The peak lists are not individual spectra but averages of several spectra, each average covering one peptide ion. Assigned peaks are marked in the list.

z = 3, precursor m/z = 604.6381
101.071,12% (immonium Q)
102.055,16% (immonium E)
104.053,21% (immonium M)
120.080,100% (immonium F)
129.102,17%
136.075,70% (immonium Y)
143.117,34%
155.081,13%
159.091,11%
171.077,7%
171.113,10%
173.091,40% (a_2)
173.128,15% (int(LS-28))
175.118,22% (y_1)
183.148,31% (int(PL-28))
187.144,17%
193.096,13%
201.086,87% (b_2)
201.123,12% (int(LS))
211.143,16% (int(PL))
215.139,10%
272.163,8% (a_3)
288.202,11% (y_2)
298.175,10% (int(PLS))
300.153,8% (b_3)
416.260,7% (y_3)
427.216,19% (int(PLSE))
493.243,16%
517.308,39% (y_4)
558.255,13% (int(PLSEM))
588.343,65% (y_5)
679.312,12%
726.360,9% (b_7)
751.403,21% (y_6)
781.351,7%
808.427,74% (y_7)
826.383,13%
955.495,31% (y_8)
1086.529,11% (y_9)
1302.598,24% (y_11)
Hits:
- AEVPLSEMFGYATQLR, probability 0.99
Calculated mass: 1810.8924 Da | Backbone bonds with an ion: 12 of 15 | Taxon: Escherichia coli

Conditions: Species of origin: Escherichia coli. Fragmentation technique: HCD.